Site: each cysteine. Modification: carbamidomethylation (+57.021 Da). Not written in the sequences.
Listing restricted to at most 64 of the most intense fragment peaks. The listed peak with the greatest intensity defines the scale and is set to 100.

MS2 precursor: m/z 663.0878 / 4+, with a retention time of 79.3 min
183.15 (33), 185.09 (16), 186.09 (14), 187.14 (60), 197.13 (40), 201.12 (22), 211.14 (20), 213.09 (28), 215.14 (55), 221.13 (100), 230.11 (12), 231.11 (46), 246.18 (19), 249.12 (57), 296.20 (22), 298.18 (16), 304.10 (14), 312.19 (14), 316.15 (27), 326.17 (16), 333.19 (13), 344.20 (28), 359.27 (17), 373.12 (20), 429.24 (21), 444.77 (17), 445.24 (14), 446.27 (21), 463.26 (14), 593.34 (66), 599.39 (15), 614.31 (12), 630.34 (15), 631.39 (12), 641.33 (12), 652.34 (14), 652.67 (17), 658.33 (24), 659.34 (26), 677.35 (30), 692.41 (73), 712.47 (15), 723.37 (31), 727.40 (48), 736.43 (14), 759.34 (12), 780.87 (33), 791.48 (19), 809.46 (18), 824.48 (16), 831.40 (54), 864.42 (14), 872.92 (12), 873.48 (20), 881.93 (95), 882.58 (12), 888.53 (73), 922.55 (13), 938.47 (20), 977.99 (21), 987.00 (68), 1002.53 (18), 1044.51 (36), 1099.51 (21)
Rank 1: FTLTVDPLTTDADEKEHTFELVK (prob. 65%); alternatively FTITVDPLTTDADEKEHTFELVK (prob. 30%)
These differ only by I and L, which have the same mass.
Measured neutral mass: 2648.322 Da
What each peak is, taking the likeliest candidate:
246.18 y_2 +VK
359.27 y_3 +L
736.43 y_6 +TFE
873.48 y_7 +H
1002.53 y_8 +E
630.34 y_10^2 +EK
723.37 y_12^2 +AD
831.40 y_14^2 +TD
881.93 y_15^2 +T
938.47 y_16^2 +L
987.00 y_17^2 +P
658.33 y_17^3
1044.51 y_18^2 +D
249.12 b_2 +FT
463.26 b_4 +LT
677.35 b_6 +VD
872.92 y_15-H2O^2
977.99 y_17-H2O^2
231.11 b_2-H2O
344.20 b_3-H2O
445.24 b_4-H2O
659.34 b_6-H2O
221.13 a_2
183.15 int. PL-CO
185.09 int. DP-CO
187.14 int. TL-CO
197.13 int. TL-H2O
201.12 int. TV
211.14 int. PL
213.09 int. DP
215.14 int. TL
312.19 int. PLT
316.15 int. TVD
326.17 int. DPL
429.24 int. LTVD
Probably mixed in: NLKEELPDCPVVFLTGR (3+, m/z 663.02): y_3 333.19, y_4 446.27, y_5 593.34, b_5 614.31, y_6 692.41, b_6 727.40, y_7 791.48, y_8 888.53, b_9 1099.51

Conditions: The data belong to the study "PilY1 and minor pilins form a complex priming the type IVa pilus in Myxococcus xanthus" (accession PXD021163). The biological source of the sample is Myxococcus xanthus DK 1622. Conditions of this sample: strain: DK1622 derivative. The digestion used trypsin. For these measurements the instrument was Q Exactive.